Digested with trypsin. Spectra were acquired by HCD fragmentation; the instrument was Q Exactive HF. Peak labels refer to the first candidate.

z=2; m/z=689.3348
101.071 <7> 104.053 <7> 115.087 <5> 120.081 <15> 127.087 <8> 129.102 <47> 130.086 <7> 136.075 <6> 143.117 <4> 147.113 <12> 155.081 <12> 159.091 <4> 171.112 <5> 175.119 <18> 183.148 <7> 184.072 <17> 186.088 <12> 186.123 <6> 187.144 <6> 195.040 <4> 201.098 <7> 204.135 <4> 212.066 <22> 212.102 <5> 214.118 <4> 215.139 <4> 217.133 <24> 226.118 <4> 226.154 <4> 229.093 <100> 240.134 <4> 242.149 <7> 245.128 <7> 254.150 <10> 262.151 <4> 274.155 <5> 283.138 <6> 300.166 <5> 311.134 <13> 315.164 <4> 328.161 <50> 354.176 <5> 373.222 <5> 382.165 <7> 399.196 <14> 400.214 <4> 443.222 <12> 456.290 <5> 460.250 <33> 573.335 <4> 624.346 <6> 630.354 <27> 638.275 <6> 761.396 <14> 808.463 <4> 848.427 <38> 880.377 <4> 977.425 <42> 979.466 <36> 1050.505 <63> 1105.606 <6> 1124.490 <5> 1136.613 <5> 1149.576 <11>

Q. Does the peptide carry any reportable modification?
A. None to report.

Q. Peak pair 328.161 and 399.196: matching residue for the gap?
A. For a gap of 71.035, the match is alanine (A), with residue mass 71.037.

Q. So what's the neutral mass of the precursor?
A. Evaluating 2 × (m/z − 1.00728) gives 1376.655 Da.

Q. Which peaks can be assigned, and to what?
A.
104.05	immonium M
143.12	internal-VA-CO
171.11	internal-VA
175.12	y1
186.12	internal-NV-CO
201.10	a2
212.07	b2-NH3
214.12	internal-NV
229.09	b2
262.15	y2
300.17	a3
311.13	b3-NH3
328.16	b3
399.20	b4
443.22	y4-NH3
460.25	y4
573.34	y5
630.35	y6
761.40	y7
848.43	y8
979.47	y9
1050.51	y10
1149.58	y11

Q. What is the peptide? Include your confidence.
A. NNVAMSMGLPTSR (99%)

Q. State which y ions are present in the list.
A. y1, y2, y4, y5, y6, y7, y8, y9, y10 and y11.